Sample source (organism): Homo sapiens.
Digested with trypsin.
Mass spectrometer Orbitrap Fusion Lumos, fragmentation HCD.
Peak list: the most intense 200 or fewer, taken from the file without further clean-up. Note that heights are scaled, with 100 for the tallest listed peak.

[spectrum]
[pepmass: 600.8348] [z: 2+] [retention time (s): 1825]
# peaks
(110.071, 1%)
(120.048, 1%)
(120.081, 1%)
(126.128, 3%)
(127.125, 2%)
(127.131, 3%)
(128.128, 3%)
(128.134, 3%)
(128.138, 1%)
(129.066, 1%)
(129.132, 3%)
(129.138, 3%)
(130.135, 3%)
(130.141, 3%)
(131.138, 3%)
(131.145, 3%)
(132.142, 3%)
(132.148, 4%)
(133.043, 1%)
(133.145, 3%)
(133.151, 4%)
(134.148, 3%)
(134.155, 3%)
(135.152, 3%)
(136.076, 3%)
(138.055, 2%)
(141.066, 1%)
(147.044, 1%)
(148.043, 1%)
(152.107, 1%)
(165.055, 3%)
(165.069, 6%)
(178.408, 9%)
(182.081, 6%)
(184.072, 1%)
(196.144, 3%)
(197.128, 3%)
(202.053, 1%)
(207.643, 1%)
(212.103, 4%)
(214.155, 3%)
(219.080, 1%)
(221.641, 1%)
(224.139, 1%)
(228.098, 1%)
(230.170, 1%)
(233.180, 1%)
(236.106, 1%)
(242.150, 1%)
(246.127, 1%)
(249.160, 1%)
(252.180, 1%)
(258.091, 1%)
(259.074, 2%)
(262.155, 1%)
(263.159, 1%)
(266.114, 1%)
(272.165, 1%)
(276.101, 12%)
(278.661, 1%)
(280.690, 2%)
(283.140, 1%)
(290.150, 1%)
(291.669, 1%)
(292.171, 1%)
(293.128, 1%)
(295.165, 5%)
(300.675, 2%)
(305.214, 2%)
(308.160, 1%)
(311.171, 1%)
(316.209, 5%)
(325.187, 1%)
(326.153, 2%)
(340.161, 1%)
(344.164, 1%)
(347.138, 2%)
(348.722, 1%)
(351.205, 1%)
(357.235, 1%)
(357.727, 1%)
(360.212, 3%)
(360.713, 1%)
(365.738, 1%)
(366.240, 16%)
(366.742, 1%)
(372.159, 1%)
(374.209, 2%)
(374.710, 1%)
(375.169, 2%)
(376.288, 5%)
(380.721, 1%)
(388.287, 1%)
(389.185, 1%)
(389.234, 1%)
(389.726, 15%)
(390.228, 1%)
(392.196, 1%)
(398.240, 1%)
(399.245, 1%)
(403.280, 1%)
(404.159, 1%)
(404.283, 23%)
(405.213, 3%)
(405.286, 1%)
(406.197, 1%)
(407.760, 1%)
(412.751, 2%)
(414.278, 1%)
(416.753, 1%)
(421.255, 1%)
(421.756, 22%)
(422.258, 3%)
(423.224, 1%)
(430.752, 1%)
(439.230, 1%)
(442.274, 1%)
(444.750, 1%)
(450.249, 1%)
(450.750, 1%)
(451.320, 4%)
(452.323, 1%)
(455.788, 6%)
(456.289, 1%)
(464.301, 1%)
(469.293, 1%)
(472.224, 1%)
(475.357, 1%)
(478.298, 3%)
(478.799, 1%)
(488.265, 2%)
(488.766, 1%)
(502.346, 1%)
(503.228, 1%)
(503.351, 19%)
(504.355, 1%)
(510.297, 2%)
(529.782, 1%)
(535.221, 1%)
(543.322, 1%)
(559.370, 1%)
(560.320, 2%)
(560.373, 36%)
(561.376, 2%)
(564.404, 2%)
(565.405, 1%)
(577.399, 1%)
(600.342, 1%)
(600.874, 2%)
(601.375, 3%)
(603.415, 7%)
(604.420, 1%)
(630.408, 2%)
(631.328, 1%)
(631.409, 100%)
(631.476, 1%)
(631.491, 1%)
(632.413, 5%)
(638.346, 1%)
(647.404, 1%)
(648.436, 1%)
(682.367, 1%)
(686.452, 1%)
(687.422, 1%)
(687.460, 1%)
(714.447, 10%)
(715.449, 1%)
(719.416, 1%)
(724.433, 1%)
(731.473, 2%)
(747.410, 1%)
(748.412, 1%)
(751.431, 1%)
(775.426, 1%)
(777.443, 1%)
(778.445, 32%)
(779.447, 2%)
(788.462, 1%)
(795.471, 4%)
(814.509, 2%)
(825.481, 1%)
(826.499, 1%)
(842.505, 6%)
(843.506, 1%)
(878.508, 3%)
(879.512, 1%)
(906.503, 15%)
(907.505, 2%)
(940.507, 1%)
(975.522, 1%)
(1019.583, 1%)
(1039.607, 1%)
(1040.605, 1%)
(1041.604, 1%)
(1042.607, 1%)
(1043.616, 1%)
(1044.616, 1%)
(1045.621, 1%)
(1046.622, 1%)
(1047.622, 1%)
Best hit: (tmtpro)-VVGAM(ox)QLY (very high)
PTMs: a TMTpro tag on the N-terminus and oxidation on M5
Chemical formula: C48[13C]7H90N10[15N]2O15S
Theoretical neutral mass: 1199.6545 Da
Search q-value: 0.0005
Observed mass: 1199.655 Da
Peptide ends: one end was not made by the enzyme
Stretches of unproven order: none
Fragment assignments:
182.081: y_1+
295.165: y_2+
423.224: y_3+
404.283: b_1+
503.351: b_2+
560.373: b_3+
631.409: b_4+
778.445: b_5+
906.503: b_6+
1019.583: b_7+
405.213: y_3-H2O+
406.197: y_3-NH3+
714.447: b_5-CH4SO+
842.505: b_6-CH4SO+
376.288: a_1+
475.357: a_2+
603.415: a_4+
878.508: a_6+
129.066: int GA
214.155: int QL-CO
219.080: int AM(ox)
242.150: int QL
276.101: int M(ox)Q
347.138: int AM(ox)Q
375.169: int VGAM(ox)
389.185: int M(ox)QL
404.159: int GAM(ox)Q
136.076: Imm-Y
305.214: cleaved tag
126.128: tag reporter
127.125: tag reporter
127.131: tag reporter
128.128: tag reporter
128.134: tag reporter
128.138: tag reporter
129.132: tag reporter
129.138: tag reporter
130.135: tag reporter
130.141: tag reporter
131.138: tag reporter
131.145: tag reporter
132.142: tag reporter
132.148: tag reporter
133.145: tag reporter
133.151: tag reporter
134.148: tag reporter
134.155: tag reporter
135.152: tag reporter
405.286: b_1+ M+1
504.355: b_2+ M+1
561.376: b_3+ M+1
604.420: a_4+ M+1
632.413: b_4+ M+1
715.449: b_5-CH4SO+ M+1
779.447: b_5+ M+1
843.506: b_6-CH4SO+ M+1
879.512: a_6+ M+1
907.505: b_6+ M+1